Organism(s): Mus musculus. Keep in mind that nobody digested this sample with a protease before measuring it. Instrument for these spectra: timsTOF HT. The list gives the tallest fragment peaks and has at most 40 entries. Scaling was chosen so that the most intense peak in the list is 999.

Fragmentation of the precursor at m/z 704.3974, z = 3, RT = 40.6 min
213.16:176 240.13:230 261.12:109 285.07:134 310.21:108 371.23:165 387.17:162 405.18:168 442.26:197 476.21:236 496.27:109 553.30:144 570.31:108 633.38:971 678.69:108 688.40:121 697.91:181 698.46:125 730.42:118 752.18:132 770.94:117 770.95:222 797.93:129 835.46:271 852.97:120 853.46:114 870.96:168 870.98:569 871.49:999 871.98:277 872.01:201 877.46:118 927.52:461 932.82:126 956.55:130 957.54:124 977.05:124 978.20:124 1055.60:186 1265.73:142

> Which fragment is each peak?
[(698.46, "y(6)"), (956.55, "y(8) +EE"), (1055.60, "y(9) +V"), (1265.73, "y(11) +PL"), (633.38, "y(11) 2+"), (770.94, "y(13) 2+ +FQ"), (835.46, "y(14) 2+ +E"), (870.98, "y(15) 2+ +A"), (927.52, "y(16) 2+ +L"), (977.05, "y(17) 2+ +V"), (371.23, "b(4)"), (442.26, "b(5) +A"), (688.40, "y(12)-H2O 2+"), (240.13, "b(3)-H2O"), (553.30, "b(6)-H2O"), (213.16, "VL internal"), (310.21, "PLV internal"), (387.17, "EFQ-H2O internal"), (405.18, "EFQ internal"), (476.21, "AEFQ internal"), (871.49, "y(15) 2+ iso1")]

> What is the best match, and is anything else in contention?
#1 GTVLAEFQPLVEEPKNLVK (confidence 99%)

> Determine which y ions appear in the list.
y6, y8, y9, y11, y13, y14, y15, y16 and y17.

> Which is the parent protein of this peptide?
Albumin (Alb, P07724), residues 395 to 413.

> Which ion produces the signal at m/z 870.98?
The ion at m/z 870.98 is y(15) 2+, corresponding to the last 15 residues (AEFQPLVEEPKNLVK), charge 2+.